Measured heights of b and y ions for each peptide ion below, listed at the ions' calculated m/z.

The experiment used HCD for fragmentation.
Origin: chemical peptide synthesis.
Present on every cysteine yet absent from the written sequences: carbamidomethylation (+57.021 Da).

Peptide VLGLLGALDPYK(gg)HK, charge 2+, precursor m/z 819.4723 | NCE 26
1142.595, 100% y(9)
786.426, 97% y(5)
383.265, 48% b(4)
1255.679, 46% y(10)
901.453, 40% y(6)
270.181, 38% b(3)
713.396, 36% y(12)++
1014.537, 35% y(7)
852.519, 31% b(9)
1085.574, 23% y(8)
496.349, 22% b(5)
624.408, 20% b(7)
628.343, 19% y(10)++
284.172, 15% y(2)
213.160, 14% b(2)
737.492, 12% b(8)
1425.785, 9% y(12)
684.885, 8% y(11)++
769.938, 8% y(13)++
147.113, 6% y(1)
553.371, 6% b(6)
571.801, 6% y(9)++
1354.773, 6% b(12)
526.310, 5% y(3)
746.420, 4% b(13)++

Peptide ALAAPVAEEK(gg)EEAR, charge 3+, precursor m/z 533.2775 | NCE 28
636.315, 100% y(10)++
185.128, 21% b(2)
1075.501, 21% y(8)
707.352, 19% y(12)++
671.833, 18% y(11)++
256.166, 13% b(3)
1004.464, 11% y(7)
875.422, 6% y(6)
246.156, 5% y(2)
746.379, 5% y(5)
504.241, 4% y(4)
1174.570, 4% y(9)
327.203, 3% b(4)
538.254, 3% y(8)++
375.199, 2% y(3)
587.789, 2% y(9)++
1271.623, 2% y(10)
175.119, 1% y(1)

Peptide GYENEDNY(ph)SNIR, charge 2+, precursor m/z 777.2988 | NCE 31
961.378, 100% y(7)
846.351, 56% y(6)
1204.463, 49% y(9)
221.092, 48% b(2)
489.278, 46% y(4)
732.308, 37% y(5)
175.119, 31% y(1)
1090.420, 30% y(8)
402.246, 15% y(3)
288.203, 13% y(2)
350.135, 10% b(3)
1333.506, 8% y(10)
593.220, 7% b(5)
602.735, 5% y(9)++
464.178, 2% b(4)
481.192, 2% y(7)++
667.256, 2% y(10)++

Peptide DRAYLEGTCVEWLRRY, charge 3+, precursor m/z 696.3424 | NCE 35
182.081, 100% y(1)
670.332, 62% y(10)++
908.446, 62% y(14)++
791.396, 54% y(12)++
397.227, 46% y(5)++
872.927, 46% y(13)++
734.854, 38% y(11)++
748.362, 31% b(6)
906.432, 31% b(8)
619.320, 23% b(5)
805.384, 23% b(7)
272.135, 15% b(2)
338.182, 15% y(2)
403.196, 15% b(7)++
506.236, 15% b(4)
1066.462, 15% b(9)
1165.531, 8% b(10)
1294.573, 8% b(11)

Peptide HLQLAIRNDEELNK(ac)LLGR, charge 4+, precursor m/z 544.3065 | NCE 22
572.972, 100% b(14)+++
660.339, 60% b(11)++
345.224, 58% y(3)
458.309, 35% y(4)
858.955, 33% b(14)++
716.881, 29% b(12)++
773.902, 25% b(13)++
232.140, 24% y(2)
628.414, 19% y(5)
371.732, 14% y(6)++
742.457, 14% y(6)
314.711, 10% y(5)++
537.965, 9% y(13)+++
915.497, 9% b(15)++
595.817, 7% b(10)++
428.274, 3% y(7)++
610.667, 3% b(15)+++
229.658, 2% y(4)++

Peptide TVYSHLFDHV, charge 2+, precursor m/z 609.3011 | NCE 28
1017.479, 100% y(8)
509.243, 88% y(8)++
201.123, 52% b(2)
854.416, 45% y(7)
767.383, 28% y(6)
550.762, 24% b(9)++
963.457, 24% b(8)
630.325, 22% y(5)
517.241, 17% y(4)
384.195, 16% y(6)++
255.145, 15% y(2)
427.711, 15% y(7)++
701.362, 11% b(6)
558.777, 10% y(9)++
364.187, 8% b(3)
370.172, 7% y(3)
588.278, 6% b(5)
451.219, 4% b(4)
848.430, 4% b(7)
1100.516, 4% b(9)
118.086, 2% y(1)
1116.547, 2% y(9)

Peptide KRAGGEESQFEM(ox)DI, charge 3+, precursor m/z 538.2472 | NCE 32
610.289, 100% b(11)++
132.102, 80% y(1)
472.233, 78% b(9)++
741.320, 74% b(13)++
545.767, 69% b(10)++
247.129, 68% y(2)
683.806, 34% b(12)++
943.459, 30% b(9)
728.369, 27% b(7)
364.688, 22% b(7)++
394.164, 19% y(3)
599.326, 19% b(6)
408.204, 17% b(8)++
815.401, 13% b(8)
1090.528, 11% b(10)
285.203, 9% b(2)
300.167, 8% b(6)++
742.820, 6% y(13)++
470.283, 4% b(5)
1219.570, 4% b(11)

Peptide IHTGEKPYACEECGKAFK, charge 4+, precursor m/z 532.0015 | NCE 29
625.619, 100% y(16)+++
251.150, 76% b(2)
730.321, 30% y(12)++
487.216, 28% y(12)+++
591.936, 16% y(15)+++
600.263, 16% y(10)++
710.365, 16% y(6)
147.113, 13% y(1)
564.744, 13% y(9)++
550.335, 12% y(5)
671.305, 12% y(17)+++
355.686, 10% y(6)++
681.794, 10% y(11)++
365.218, 9% y(3)
352.198, 7% b(3)
538.262, 7% b(5)
839.408, 7% y(7)
294.181, 6% y(2)
643.795, 6% b(11)++
708.317, 6% b(12)++
420.208, 4% y(7)++
579.274, 4% b(10)++
660.298, 4% b(17)+++
794.368, 4% y(13)++
968.451, 4% y(8)
382.208, 3% b(7)++
463.740, 3% b(8)++
484.729, 3% y(8)++
493.313, 3% y(4)
529.915, 3% y(13)+++
611.275, 3% b(16)+++
887.400, 3% y(15)++
1128.481, 3% y(9)
816.843, 1% b(14)++
1199.518, 1% y(10)